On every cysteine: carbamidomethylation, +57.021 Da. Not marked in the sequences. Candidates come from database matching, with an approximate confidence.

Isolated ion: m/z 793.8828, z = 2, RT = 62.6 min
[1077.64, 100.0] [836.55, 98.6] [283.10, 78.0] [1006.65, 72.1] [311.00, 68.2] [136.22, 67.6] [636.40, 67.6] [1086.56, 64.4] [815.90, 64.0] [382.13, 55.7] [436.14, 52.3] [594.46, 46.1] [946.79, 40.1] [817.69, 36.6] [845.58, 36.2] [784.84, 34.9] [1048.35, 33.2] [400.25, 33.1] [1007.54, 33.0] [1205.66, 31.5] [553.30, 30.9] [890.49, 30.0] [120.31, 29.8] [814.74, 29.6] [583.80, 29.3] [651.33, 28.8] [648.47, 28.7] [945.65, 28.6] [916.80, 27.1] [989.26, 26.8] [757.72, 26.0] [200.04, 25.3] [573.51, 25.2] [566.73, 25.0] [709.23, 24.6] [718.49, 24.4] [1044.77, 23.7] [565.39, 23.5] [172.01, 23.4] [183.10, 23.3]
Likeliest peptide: FYAQAGLAEAEGGFR (0.99)
Modifications: none; Molecular formula: C72H103N19O22; Precursor error: -0.9 ppm; Cleavages seen: 8 of 14; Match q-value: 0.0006; From protein: ATPase (TK0001_0058, A0A2N9AHN6); Taxon: Methylorubrum extorquens; Measured neutral mass: 1585.751 Da; Stretches of unproven order: F1-Y2, G6-L7, A8-E9, G12-R15
Peaks accounted for:
ion	m/z
immonium Y	136.22
a2	283.10
b2	311.00
b3	382.13
y4	436.14
y5	565.39
y6	636.40
precursor-H2O 2+	784.84
y8	836.55
y10	1006.65
y10 isotope	1007.54
y11	1077.64
y12	1205.66

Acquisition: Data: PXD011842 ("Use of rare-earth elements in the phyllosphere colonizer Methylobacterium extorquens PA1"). organism=Methylorubrum extorquens PA1. The sample: strain: PA1; material: bacterial cells. The peptides come from proteins digested with trypsin. The instrument was Orbitrap Fusion, and the fragmentation method was HCD. MS2 resolution: low (0.5 m/z tolerance).